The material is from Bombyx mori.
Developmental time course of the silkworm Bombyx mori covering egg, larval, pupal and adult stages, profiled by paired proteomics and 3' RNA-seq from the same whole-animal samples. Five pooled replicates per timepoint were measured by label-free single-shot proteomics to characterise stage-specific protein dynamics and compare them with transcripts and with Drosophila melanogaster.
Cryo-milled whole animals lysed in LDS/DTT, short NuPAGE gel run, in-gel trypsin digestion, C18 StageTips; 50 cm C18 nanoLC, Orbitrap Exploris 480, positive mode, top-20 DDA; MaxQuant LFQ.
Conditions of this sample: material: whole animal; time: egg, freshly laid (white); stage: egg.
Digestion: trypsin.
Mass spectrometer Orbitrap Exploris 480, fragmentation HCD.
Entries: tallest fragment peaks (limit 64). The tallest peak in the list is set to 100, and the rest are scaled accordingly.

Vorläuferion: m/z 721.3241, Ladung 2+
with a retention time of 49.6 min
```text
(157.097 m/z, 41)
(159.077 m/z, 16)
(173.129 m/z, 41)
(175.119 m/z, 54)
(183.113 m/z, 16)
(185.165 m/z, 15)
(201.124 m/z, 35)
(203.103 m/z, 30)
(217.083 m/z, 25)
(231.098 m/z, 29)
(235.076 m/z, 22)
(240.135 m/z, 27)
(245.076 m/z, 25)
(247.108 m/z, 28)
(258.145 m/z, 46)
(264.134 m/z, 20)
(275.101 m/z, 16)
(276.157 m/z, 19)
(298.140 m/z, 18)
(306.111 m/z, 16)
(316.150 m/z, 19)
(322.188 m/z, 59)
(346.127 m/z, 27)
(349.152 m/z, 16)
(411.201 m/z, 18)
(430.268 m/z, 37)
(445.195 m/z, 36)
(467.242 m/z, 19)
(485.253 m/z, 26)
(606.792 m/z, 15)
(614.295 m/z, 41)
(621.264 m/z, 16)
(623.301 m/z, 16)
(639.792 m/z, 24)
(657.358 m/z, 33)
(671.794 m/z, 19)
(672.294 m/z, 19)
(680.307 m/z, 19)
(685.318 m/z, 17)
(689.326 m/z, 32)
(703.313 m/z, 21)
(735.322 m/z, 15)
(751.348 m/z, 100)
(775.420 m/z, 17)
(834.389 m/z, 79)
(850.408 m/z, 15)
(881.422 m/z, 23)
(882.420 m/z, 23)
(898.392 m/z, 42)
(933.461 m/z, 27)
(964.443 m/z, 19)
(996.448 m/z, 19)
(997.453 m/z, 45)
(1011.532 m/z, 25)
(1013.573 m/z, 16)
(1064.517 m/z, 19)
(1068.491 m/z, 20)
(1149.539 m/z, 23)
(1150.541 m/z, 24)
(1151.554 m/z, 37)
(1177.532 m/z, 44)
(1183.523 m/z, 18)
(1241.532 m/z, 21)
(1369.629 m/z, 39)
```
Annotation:
y1 +R 175.119
y2 +F 322.188
y3 +Y 485.253
y4 +E 614.295
y5 +H 751.348
y6 +M[Oxidation] 898.392
y7 +V 997.453
y9 +DE 1241.532
y9 2+ 621.264
y10 2+ +T 671.794
b2 +VT 201.124
b3 +D 316.150
b4 +E 445.195
y3-H2O 467.242
y6-CH4SO 834.389
y7-CH4SO 933.461
y9-CH4SO 1177.532
y10-CH4SO 2+ 639.792
b2-H2O 183.113
b3-H2O 298.140
a2 173.129
precursor-CH4SO 2+ 689.326
int. TDE 346.127
y10 2+ iso1 672.294
Rank 1: VTDEVM[Oxidation]HEYFR 0.99
PTMs: oxidation on M6 | Chemical formula: C63H92N16O21S | Theoretical neutral mass: 1440.6344 Da | Precursor mass error: -0.5 ppm | Explained intensity: 48% | Bond coverage: 10 of 10 | Organism: Bombyx mori | Observed mass: 1440.634 Da | Residues whose order the peaks leave open: none